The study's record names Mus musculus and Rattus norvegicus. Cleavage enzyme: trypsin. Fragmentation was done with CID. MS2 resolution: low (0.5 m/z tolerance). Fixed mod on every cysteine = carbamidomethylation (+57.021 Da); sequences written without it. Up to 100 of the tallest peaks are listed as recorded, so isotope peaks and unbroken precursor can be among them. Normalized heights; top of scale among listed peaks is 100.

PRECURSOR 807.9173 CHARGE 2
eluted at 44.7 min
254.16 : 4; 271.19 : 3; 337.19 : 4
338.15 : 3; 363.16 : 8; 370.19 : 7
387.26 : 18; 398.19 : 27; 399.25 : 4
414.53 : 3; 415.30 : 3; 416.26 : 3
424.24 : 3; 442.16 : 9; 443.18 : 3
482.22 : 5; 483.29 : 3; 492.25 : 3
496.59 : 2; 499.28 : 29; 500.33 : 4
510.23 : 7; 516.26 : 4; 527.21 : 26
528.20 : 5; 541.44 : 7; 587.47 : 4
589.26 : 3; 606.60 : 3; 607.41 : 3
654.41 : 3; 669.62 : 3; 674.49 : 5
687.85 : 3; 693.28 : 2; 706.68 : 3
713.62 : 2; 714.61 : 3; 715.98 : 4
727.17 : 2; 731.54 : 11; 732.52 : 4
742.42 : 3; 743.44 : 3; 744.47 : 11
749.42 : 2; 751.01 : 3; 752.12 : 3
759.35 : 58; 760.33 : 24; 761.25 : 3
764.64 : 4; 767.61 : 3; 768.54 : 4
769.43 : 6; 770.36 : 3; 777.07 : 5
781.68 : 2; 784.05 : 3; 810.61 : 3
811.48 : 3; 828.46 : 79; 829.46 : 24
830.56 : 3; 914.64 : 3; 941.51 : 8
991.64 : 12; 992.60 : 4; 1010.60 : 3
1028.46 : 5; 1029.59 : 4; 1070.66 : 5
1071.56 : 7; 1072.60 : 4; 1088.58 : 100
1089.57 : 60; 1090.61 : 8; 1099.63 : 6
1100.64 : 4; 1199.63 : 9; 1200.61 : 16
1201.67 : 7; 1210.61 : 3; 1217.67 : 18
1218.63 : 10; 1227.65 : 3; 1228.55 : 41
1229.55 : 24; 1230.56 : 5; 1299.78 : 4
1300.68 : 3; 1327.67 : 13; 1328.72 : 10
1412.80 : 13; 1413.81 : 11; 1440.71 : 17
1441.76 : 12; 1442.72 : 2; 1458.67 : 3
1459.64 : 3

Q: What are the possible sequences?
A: (fo)-VGGREPYPGSAEVIR
Est. probability: 90%

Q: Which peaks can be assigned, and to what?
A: 387.26 (y3), 516.26 (y4), 587.47 (y5), 674.49 (y6), 731.54 (y7), 828.46 (y8), 991.64 (y9), 1088.58 (y10), 1217.67 (y11), 744.47 (y14 2+), 398.19 (b4), 527.21 (b5), 941.51 (b9), 1028.46 (b10), 1099.63 (b11), 1228.55 (b12), 1327.67 (b13), 1440.71 (b14), 271.19 (y2-NH3), 811.48 (y8-NH3), 1070.66 (y10-H2O), 1199.63 (y11-H2O), 510.23 (b5-NH3), 769.43 (b7-H2O), 1210.61 (b12-H2O), 759.35 (a7), 499.28 (a5 or y4-NH3), 1200.61 (y11-NH3 or a12), 1412.80 (y13-H2O or a14), 399.25 (b4 isotope), 528.20 (b5 isotope), 732.52 (y7 isotope), 829.46 (y8 isotope), 992.60 (y9 isotope), 1029.59 (b10 isotope), 1089.57 (y10 isotope), 1100.64 (b11 isotope), 1218.63 (y11 isotope), 1229.55 (b12 isotope), 1328.72 (b13 isotope), 1441.76 (b14 isotope)

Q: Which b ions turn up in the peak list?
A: b4, b5, b9, b10, b11, b12, b13 and b14.